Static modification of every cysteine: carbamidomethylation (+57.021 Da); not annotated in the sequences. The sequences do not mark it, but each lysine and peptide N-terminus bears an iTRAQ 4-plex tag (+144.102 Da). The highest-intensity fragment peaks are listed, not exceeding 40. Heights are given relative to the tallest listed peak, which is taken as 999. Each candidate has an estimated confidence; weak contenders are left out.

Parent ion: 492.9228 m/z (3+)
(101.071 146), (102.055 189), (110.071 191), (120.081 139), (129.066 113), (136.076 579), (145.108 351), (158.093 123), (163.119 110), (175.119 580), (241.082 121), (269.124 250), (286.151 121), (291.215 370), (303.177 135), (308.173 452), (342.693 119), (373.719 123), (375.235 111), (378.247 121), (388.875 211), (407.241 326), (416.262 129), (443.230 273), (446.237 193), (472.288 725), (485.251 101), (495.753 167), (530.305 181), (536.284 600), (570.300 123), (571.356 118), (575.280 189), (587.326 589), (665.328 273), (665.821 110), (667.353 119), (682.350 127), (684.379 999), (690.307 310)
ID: YVEEQPGNLQR
Probability: 0.99
Close rivals: none found
PTMs: only the fixed ones
Calculated mass: 1475.7490 Da
Explained intensity: 62%
Protein match: MICOS complex subunit Mic27 (Apool, Q78IK4)
Organism: Mus musculus
Observed mass: 1475.747 Da
Annotated peaks: 175.119 (y1), 303.177 (y2), 416.262 (y3), 530.305 (y4), 587.326 (y5), 684.379 (y6), 342.693 (y6^2+), 308.173 (b1), 407.241 (b2), 536.284 (b3), 665.328 (b4), 158.093 (y1-17), 286.151 (y2-17), 570.300 (y5-17), 667.353 (y6-17), 269.124 (internal-PGN), 101.071 (Q immonium), 102.055 (E immonium), 136.076 (Y immonium), 145.108 (intact tag)

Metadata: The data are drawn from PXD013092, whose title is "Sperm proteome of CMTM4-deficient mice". The biological source of the sample is Mus musculus. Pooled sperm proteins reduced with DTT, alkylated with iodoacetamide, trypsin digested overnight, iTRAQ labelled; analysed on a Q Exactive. Experimental condition: material: sperm; itraq mix: Cmtm4 knockout and wild type. Digestion: trypsin. The data come from Q Exactive.